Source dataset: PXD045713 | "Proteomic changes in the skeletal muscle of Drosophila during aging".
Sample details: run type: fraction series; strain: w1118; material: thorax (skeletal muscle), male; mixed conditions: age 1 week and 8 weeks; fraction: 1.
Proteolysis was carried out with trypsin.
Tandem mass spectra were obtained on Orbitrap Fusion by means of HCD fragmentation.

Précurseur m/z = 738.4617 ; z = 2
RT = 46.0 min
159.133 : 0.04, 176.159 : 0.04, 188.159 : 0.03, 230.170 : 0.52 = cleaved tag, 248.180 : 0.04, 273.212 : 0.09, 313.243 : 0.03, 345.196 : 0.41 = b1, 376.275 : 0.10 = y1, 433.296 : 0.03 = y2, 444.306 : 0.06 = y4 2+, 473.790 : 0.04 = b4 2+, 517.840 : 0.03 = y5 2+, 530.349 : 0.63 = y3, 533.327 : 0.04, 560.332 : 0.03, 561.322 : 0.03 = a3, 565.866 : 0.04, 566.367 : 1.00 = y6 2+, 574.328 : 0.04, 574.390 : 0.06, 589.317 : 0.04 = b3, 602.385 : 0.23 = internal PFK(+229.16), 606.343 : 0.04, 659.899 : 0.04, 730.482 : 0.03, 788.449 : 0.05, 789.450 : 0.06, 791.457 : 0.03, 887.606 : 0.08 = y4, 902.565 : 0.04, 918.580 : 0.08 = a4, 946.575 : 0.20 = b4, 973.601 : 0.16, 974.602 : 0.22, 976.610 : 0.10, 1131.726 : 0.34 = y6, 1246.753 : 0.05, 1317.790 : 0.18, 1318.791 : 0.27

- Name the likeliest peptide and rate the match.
  (+229.16)-DPFK(+229.16)PGK(+229.16) (almost certain)

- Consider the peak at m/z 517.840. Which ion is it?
  m/z 517.840 is due to y5 2+, that is, the last 5 residues (FKPGK), charge 2+.